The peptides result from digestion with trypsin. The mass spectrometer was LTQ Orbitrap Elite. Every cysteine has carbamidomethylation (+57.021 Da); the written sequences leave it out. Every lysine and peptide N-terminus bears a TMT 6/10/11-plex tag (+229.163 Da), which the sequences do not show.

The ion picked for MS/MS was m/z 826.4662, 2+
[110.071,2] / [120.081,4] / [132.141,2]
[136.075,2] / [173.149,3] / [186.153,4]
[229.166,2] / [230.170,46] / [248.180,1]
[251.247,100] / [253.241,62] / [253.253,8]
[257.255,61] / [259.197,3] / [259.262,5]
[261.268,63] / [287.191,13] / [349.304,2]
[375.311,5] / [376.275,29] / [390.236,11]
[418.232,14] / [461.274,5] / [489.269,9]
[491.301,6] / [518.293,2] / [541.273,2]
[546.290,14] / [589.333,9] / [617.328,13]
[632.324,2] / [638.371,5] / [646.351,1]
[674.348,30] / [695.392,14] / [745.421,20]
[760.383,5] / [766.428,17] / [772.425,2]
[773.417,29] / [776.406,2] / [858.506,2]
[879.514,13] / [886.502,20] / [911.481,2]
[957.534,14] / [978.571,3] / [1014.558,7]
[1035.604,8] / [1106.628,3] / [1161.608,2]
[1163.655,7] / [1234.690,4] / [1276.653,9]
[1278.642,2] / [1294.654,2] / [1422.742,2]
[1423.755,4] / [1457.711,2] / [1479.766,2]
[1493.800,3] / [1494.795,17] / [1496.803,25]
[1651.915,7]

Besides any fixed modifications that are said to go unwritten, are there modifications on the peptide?
No reportable modification.

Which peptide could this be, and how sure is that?
- GMAGAGVLAGFDK (confidence 0.99)

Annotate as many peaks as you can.
y1 +K at 376.275, y2 +D at 491.301, y3 +F at 638.371, y4 +G at 695.392, y5 +A at 766.428, y6 +L at 879.514, y8 +GV at 1035.604, y10 +GA at 1163.655, y11 +A at 1234.690, b1 +G at 287.191, b2 +M at 418.232, b3 +A at 489.269, b4 +G at 546.290, b5 +A at 617.328, b6 +G at 674.348, b7 +V at 773.417, b8 +L at 886.502, b9 +A at 957.534, b10 +G at 1014.558, b12 +FD at 1276.653, a1 at 259.197, a2 at 390.236, a3 at 461.274, a4 at 518.293, a5 at 589.333, a6 at 646.351, a7 at 745.421, a8 at 858.506, precursor at 1651.915, imm(F) at 120.081, whole tag at 230.170

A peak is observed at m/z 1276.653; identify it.
The peak at m/z 1276.653 is b12: the first 12 residues (GMAGAGVLAGFD), charge 1+.